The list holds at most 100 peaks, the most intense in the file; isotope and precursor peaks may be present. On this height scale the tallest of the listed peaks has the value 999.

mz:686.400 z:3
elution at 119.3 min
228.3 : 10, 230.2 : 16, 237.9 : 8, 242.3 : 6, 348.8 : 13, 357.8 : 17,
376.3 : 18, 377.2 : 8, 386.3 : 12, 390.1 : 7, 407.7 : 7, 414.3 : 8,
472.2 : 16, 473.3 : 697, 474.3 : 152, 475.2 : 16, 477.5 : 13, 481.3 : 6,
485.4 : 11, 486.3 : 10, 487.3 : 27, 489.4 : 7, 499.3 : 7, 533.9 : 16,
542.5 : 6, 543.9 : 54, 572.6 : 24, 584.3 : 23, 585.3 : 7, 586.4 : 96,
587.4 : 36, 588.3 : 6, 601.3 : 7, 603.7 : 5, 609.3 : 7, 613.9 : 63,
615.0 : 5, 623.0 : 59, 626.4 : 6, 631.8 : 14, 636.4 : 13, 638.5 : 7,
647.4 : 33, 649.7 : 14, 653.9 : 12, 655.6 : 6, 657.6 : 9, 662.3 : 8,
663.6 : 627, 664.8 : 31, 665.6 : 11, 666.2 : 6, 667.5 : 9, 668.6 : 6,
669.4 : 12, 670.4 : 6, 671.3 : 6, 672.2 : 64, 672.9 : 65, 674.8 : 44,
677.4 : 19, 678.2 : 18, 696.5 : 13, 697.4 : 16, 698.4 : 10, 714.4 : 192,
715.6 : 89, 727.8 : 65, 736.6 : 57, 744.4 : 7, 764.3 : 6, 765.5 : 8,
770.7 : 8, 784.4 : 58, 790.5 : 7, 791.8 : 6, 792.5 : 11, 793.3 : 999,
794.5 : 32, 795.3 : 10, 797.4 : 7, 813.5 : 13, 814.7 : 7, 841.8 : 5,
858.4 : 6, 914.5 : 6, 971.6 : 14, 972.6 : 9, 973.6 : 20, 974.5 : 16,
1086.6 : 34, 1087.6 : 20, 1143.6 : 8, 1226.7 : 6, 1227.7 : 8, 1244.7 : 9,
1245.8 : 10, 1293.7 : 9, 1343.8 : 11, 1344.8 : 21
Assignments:
473.3,y2
586.4,y3
714.4,y4
584.3,b4
487.3,b7(2+)
1086.6,b8
543.9,b8(2+)
623.0,b10(2+)
672.2,b11(2+)
736.6,b12(2+)
793.3,b13(2+)
613.9,b10-H2O(2+)
663.6,b11-H2O(2+)
474.3,y2 M+1
585.3,b4 M+1
587.4,y3 M+1
715.6,y4 M+1
1087.6,b8 M+1
Match: [TMT6plex]-IAAVC[Carbamidomethyl]NDIGTVQLPK[TMT6plex]
Certainty: 99%
PTMs: a TMT 6/10/11-plex tag on the N-terminus, carbamidomethylation on C5 and a TMT 6/10/11-plex tag on K15; Elemental formula: C85[13C]8H159N21[15N]2O26S; Protein match: Hydrogenase maturase HydF (M4QSK6); Order not shown by the fragments: I1-V4, C5-D7, G9-T10, P14-K15

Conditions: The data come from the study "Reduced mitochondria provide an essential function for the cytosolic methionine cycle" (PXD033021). The sample comes from Paratrimastix pyriformis. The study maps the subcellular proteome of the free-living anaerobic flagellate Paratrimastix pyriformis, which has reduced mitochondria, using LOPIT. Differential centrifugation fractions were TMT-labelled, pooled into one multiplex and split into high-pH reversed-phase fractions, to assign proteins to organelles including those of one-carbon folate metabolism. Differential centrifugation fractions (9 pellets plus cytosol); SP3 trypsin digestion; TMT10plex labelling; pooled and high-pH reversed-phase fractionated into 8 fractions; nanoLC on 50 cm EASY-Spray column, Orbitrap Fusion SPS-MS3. Sample details: material: cells; tmt channels: differential centrifugation subcellular fractions (LOPIT). Protease used: trypsin. The peptide ions were fragmented by CID; the mass spectrometer was Orbitrap Fusion. Fragment masses are of low resolution, good to about 0.5 m/z.